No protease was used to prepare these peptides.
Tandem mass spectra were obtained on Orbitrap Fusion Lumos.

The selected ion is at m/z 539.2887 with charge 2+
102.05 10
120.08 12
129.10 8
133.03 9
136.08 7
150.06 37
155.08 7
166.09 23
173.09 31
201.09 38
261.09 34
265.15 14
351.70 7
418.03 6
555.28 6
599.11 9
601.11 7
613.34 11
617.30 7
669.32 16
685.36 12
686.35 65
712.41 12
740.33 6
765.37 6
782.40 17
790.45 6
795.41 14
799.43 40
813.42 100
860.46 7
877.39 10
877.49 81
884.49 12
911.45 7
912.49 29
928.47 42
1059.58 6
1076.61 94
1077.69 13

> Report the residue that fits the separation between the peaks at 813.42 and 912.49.
Observed difference: 99.07. Matching residue: valine (V). Residue mass: 99.07.

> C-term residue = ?
Phenylalanine [F].

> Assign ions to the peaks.
102.05 imm. E | 120.08 imm. F | 166.09 y1 | 173.09 a2 | 201.09 b2 | 265.15 y2 | 685.36 b6 | 790.45 y6 | 795.41 b7-H2O | 813.42 b7 | 860.46 y7-NH3 | 877.49 y7 | 884.49 a8 | 912.49 b8

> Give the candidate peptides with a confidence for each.
1) AESQRLQVF (99%)

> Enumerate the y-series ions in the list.
y1, y2, y6 and y7.

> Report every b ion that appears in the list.
b2, b6, b7 and b8.